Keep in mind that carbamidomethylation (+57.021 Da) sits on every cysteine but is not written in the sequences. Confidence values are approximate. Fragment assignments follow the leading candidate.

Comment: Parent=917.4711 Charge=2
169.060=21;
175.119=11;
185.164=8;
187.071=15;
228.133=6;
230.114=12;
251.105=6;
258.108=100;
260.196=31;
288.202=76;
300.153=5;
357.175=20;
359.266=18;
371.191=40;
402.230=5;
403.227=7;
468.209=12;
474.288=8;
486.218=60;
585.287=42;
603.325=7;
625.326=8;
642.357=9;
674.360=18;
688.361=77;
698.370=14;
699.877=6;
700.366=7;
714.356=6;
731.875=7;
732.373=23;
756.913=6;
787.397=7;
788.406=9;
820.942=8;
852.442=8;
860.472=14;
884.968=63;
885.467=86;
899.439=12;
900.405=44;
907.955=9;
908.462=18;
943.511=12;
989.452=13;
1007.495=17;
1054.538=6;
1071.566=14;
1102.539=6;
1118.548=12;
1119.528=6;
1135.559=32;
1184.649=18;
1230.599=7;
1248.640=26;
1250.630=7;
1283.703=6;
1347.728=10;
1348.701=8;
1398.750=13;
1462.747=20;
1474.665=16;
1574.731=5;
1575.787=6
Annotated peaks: 260.196 is y2 +LK | 359.266 is y3 +V | 474.288 is y4 +D | 603.325 is y5 +E | 732.373 is y6 +E | 860.472 is y7 +K | 1007.495 is y8 +M[Oxidation] | 1135.559 is y9 +Q | 1248.640 is y10 +L | 1347.728 is y11 +V | 674.360 is y11(2+) | 1462.747 is y12 +D | 731.875 is y12(2+) | 788.406 is y13(2+) +L | 852.442 is y15(2+) +GA | 1102.539 is b10 | 1574.731 is b14 | 714.356 is y6-18 | 943.511 is y8-64 | 1071.566 is y9-64 | 1118.548 is y9-17 | 1184.649 is y10-64 | 642.357 is y11-64(2+) | 699.877 is y12-64(2+) | 885.467 is p-64(2+) | 908.462 is p-18(2+) | 300.153 is ALD internal | 357.175 is GALD internal
Hits: {"[Carbamyl]-SGALDVLQM[Oxidation]KEEDVLK": "80%"}

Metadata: Species: Cricetulus griseus. The sample: strain: CHO-K1 (monoclonal antibody producing); material: cells; medium: SFM-II; treatment: 37 °C (no shift). The proteins were cleaved with trypsin. Fragmentation by HCD; spectra measured on Orbitrap Eclipse.